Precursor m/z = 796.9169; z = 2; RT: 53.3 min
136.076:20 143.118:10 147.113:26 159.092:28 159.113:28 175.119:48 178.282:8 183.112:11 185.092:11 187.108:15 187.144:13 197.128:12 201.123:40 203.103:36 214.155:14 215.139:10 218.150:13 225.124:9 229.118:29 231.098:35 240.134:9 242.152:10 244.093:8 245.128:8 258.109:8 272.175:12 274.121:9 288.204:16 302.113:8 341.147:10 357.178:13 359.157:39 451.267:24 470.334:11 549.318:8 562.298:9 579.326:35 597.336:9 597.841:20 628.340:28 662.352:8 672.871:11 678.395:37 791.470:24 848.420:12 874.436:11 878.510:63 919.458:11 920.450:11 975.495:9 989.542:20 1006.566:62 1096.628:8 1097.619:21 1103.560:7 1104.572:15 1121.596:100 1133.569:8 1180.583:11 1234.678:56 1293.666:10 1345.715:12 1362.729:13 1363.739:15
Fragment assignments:
* 175.119 = y1 +R
* 288.204 = y2 +L
* 451.267 = y3 +Y
* 579.326 = y4 +Q
* 678.395 = y5 +V
* 791.470 = y6 +L
* 878.510 = y7 +S
* 1006.566 = y8 +Q
* 1121.596 = y9 +D
* 1234.678 = y10 +L
* 1362.729 = y11 +Q
* 231.098 = b2 +TE
* 359.157 = b3 +Q
* 562.298 = y4-NH3
* 989.542 = y8-NH3
* 1104.572 = y9-NH3
* 1345.715 = y11-NH3
* 672.871 = y11-H2O 2+
* 341.147 = b3-H2O
* 203.103 = a2
* 183.112 = SL-H2O internal
* 201.123 = SL internal
* 214.155 = QL-CO internal
* 229.118 = LD internal
* 242.152 = QL internal
* 244.093 = DQ internal
* 258.109 = EQ internal
* 357.178 = QLD internal
* 136.076 = imm Y
* 1363.739 = y11 iso1
Leading candidate: TEQLDQSLVQYLR
Chance of being right: 99%
Competing matches: none in contention
Monoisotopic mass: 1591.8206 Da
Mass error: -0.8 ppm
Explained intensity: 66%
Measured neutral mass: 1591.819 Da

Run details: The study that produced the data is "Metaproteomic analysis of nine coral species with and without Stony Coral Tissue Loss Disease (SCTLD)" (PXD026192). The sample: organism: Pseudodiploria strigosa; material: coral nubbin (tissue with skeleton). Proteins were subjected to digestion with trypsin. The experiment used Orbitrap Fusion Lumos as its mass spectrometer.